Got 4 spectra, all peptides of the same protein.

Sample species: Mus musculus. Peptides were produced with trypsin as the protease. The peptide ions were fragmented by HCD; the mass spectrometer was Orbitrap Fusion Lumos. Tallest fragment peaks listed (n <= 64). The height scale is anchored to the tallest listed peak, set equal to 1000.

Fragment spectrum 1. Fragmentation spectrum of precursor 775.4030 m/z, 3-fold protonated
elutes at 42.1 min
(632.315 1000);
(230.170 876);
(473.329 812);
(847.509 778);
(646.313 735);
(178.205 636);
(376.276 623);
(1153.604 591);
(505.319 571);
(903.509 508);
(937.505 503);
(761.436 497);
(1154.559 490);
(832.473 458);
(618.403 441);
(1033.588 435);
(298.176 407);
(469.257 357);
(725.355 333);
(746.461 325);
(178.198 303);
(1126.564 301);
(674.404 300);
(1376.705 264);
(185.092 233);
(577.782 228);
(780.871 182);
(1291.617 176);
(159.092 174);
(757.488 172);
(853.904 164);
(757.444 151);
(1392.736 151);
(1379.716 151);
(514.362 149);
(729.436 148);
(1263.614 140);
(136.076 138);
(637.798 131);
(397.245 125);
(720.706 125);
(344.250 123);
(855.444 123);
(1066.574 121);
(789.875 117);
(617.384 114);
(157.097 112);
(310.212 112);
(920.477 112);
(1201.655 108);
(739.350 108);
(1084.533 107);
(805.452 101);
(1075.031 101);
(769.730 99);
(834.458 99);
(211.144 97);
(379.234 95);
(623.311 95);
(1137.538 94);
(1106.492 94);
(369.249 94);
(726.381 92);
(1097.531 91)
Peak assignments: 159.092 imm(W), 230.170 intact tag, 376.276 y1, 469.257 b6++, 505.319 y2, 577.782 b8++, 618.403 y3, 637.798 b9-NH3++, 646.313 b9++, 729.436 y4-NH3, 739.350 b10++, 746.461 y4, 769.730 prec-NH3+++, 780.871 b11-H2O++, 789.875 b11++, 805.452 b5-NH3, 847.509 y5, 853.904 b12++, 920.477 b6-NH3, 937.505 b6, 1033.588 y6, 1097.531 b7, 1126.564 a8, 1137.538 b8-NH3, 1154.559 b8, 1263.614 a9, 1291.617 b9
Interpretation: (+229.16)-RGHIEDC(+57.02)GHWTQIEK(+229.16)
Match confidence: 99%
Could also be: none

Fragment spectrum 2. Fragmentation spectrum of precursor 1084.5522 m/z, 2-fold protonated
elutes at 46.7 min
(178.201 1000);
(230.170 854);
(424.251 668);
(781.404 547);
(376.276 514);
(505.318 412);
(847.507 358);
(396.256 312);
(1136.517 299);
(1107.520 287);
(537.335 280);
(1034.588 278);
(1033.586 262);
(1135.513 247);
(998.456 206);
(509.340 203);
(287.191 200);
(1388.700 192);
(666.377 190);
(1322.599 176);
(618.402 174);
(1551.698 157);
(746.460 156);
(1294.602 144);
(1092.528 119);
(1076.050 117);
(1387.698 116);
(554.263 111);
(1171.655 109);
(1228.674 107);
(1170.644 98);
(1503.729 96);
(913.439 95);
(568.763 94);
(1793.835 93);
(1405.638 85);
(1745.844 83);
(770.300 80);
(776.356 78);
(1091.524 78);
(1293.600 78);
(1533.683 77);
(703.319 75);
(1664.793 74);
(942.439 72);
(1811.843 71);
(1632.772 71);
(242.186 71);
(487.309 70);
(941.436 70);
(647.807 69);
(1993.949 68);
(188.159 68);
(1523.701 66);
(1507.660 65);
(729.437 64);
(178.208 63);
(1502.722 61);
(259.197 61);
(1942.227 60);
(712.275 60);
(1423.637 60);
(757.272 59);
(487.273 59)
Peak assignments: 230.170 intact tag, 259.197 a1, 287.191 b1, 376.276 y1, 396.256 a2, 424.251 b2, 487.309 y2-H2O, 505.318 y2, 509.340 a3, 537.335 b3, 618.402 y3, 666.377 b4, 729.437 y4-NH3, 746.460 y4, 781.404 b5, 847.507 y5, 913.439 a6, 941.436 b6, 942.439 b6 M+1, 998.456 b7, 1033.586 y6, 1034.588 y6 M+1, 1107.520 a8, 1135.513 b8, 1136.517 b8 M+1, 1170.644 y7, 1171.655 y7 M+1, 1387.698 y9, 1388.700 y9 M+1, 1502.722 y10, 1503.729 y10 M+1, 1533.683 b11-NH3
Interpretation: (+229.16)-GHIEDC(+57.02)GHWTQIEK(+229.16)
Match confidence: 99%
Could also be: none

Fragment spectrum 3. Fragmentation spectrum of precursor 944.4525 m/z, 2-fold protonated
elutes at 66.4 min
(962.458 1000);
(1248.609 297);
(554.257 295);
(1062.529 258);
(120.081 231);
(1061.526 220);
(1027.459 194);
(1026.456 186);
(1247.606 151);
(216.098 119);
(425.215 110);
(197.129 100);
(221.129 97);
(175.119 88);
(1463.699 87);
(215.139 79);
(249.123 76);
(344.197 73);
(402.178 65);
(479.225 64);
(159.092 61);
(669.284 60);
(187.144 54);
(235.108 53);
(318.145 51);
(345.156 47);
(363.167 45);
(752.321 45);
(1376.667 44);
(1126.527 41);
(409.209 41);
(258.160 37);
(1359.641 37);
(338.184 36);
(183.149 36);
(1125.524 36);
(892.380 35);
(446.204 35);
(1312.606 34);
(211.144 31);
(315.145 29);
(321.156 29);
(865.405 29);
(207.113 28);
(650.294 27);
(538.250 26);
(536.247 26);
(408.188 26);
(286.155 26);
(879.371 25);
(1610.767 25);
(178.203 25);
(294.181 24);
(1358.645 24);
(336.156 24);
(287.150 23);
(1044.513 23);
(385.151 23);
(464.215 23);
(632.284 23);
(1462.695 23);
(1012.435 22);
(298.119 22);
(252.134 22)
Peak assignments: 120.081 imm(F), 159.092 imm(W), 175.119 y1, 187.144 a2, 197.129 b2-H2O, 215.139 b2, 318.145 int TFS-H2O, 321.156 y2-NH3, 336.156 int TFS, 338.184 y2, 344.197 b3-H2O, 345.156 int FSQ-H2O, 363.167 int FSQ, 402.178 int SQW, 408.188 y3-NH3, 425.215 y3, 464.215 int TFSQ, 536.247 y4-H2O, 554.257 y4, 669.284 y5, 752.321 y6-CH4SO, 865.405 y7-CH4SO, 962.458 y8-CH4SO, 1026.456 y8, 1027.459 y8 M+1, 1061.526 y9-CH4SO, 1062.529 y9-CH4SO M+1, 1125.524 y9, 1126.527 y9 M+1, 1247.606 y10-CH4SO, 1462.695 y12-CH4SO, 1463.699 b12
Interpretation: ITFSQWVPLM(+15.99)DESYR
Match confidence: 95%
Could also be: none

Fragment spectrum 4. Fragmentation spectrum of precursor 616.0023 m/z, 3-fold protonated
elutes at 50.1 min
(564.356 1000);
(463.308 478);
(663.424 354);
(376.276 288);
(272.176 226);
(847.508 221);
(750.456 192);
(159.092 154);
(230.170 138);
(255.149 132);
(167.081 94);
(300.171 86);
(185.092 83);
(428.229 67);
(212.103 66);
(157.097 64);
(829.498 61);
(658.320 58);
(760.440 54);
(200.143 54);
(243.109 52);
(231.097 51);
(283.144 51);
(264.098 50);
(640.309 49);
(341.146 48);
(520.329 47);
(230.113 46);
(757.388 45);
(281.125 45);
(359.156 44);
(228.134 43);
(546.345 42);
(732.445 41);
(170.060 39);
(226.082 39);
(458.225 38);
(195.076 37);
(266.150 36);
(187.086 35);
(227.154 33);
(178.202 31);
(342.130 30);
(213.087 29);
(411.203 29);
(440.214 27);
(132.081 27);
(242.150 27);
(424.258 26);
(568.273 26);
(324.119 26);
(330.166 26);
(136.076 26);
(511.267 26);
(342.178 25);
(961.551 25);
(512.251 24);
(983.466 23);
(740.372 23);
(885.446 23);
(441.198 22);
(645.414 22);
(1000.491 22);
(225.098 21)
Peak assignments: 157.097 int PS-CO, 159.092 imm(W), 167.081 int PS-H2O, 185.092 int PS, 212.103 int NP, 213.087 int TE-H2O, 228.134 int VQ, 230.113 int QT, 230.170 intact tag, 231.097 int TE, 242.150 int LQ, 243.109 int QN, 272.176 a2, 300.171 b2, 330.166 int TEV, 341.146 int QTE-H2O, 342.178 int VQN, 359.156 int QTE, 376.276 y1, 411.203 b3-NH3, 424.258 y6++, 428.229 b3, 458.225 int QTEV, 463.308 y2, 511.267 b4-H2O, 512.251 b4-NH3, 546.345 y3-H2O, 564.356 y3, 640.309 b5-H2O, 645.414 y4-H2O, 658.320 b5, 663.424 y4, 732.445 y5-H2O, 750.456 y5, 757.388 b6, 829.498 y6-H2O, 847.508 y6, 885.446 b7, 961.551 y7
Interpretation: WLQTEVQNPSVTSK(+229.16)
Match confidence: 99%
Could also be: none

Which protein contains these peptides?
Bifunctional epoxide hydrolase 2 (Ephx2, P34914).

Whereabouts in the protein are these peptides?
ITFSQWVPLMDESYR (58-72), RGHIEDCGHWTQIEK (515-529), GHIEDCGHWTQIEK (516-529), WLQTEVQNPSVTSK (540-553).

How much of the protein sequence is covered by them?
The protein has 554 residues and they cover 44 of them (8%).